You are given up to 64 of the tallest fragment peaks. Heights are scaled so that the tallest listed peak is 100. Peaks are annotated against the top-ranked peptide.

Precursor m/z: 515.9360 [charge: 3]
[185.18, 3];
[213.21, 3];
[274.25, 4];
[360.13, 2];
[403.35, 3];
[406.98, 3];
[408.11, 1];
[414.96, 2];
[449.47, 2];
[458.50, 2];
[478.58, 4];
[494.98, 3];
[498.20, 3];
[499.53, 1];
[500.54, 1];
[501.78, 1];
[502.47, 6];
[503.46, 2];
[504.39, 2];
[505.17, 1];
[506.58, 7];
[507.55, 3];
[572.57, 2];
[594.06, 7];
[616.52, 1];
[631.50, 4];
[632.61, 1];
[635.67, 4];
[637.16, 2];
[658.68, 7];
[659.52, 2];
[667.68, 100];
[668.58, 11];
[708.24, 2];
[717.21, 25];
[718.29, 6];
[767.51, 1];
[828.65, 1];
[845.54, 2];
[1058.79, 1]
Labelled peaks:
y2	274.25
y3	403.35
y4	502.47
y5	631.50
y10^2+	594.06
y11^2+	667.68
y12^2+	717.21
y12^3+	478.58
b2	213.21
a2	185.18
y4 isotope	503.46
y5 isotope	632.61
Leading candidate: IVM[Oxidation]KPNESEVEVR - 99%
PTMs: oxidation on M3; Precursor mass error: -0.4 ppm; Matched intensity: 68%; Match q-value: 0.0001; Order taken from the database: K4-S8, V12-R13

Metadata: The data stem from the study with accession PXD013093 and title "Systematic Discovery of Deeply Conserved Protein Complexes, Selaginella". The sample was obtained from Selaginella moellendorffii. Conditions of this sample: run type: fraction series; material: green tissue; extract: native protein extract, size exclusion chromatography; fraction: SEC fraction 26. Proteolysis was carried out with trypsin. Spectra were acquired on Orbitrap Fusion Lumos. Fragments were measured at unit resolution, so match them within 0.5 m/z.